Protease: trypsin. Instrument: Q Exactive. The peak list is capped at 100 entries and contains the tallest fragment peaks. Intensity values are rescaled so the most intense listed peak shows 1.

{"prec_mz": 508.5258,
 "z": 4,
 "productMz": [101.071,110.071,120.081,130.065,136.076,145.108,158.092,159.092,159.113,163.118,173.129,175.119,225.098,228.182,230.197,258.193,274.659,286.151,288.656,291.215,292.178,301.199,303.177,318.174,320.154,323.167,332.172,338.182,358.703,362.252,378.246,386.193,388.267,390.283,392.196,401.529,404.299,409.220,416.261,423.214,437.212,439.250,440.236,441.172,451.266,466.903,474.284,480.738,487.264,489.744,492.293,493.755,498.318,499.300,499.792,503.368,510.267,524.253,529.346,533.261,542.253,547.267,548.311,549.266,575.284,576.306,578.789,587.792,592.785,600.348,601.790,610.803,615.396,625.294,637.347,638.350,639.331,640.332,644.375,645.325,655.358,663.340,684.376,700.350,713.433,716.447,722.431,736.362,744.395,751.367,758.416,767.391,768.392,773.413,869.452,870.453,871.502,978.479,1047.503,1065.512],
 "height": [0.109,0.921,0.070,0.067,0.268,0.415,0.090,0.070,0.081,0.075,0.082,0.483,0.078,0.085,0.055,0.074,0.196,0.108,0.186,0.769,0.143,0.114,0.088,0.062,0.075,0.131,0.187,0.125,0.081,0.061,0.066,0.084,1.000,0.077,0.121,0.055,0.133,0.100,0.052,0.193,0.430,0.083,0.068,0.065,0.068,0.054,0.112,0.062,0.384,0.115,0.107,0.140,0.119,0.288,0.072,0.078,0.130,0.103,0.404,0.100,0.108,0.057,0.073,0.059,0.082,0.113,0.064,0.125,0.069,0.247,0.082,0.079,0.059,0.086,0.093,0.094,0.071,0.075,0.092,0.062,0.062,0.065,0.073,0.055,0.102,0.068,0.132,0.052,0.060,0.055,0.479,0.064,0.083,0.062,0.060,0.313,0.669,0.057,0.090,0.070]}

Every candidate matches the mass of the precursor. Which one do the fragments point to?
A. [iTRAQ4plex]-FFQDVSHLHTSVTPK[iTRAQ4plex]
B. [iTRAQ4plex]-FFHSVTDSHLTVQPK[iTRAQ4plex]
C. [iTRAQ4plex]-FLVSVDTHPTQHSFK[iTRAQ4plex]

Result: B, [iTRAQ4plex]-FFHSVTDSHLTVQPK[iTRAQ4plex]. Matches (b and y ions) = 5 for A, 16 for B and 3 for C.

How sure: very strong, 99%
Peaks accounted for: 388.27 [y2], 110.07 [H immonium], 291.22 [y1], 145.11 [cleaved tag], 499.30 [y3-NH3], 332.17 [b4++], 288.66 [b3++], 292.18 [b1], 323.17 [b4-H2O++], 338.18 [int SHL], 498.32 [y3-H2O], 489.74 [b7++], 576.31 [b3], 101.07 [Q immonium], 524.25 [b8-H2O++], 533.26 [b8++], 1047.50 [b8-H2O], 439.25 [b2], 601.79 [b9++], 548.31 [a3], 120.08 [F immonium], 1065.51 [b8], 592.79 [b9-H2O++], 716.45 [y5], 451.27 [int HLTV], 441.17 [int TDSH], 663.34 [b4], 645.33 [b4-H2O], 480.74 [b7-H2O++], 744.40 [b5-H2O], 615.40 [y4], 978.48 [b7], 401.53 [b9+++]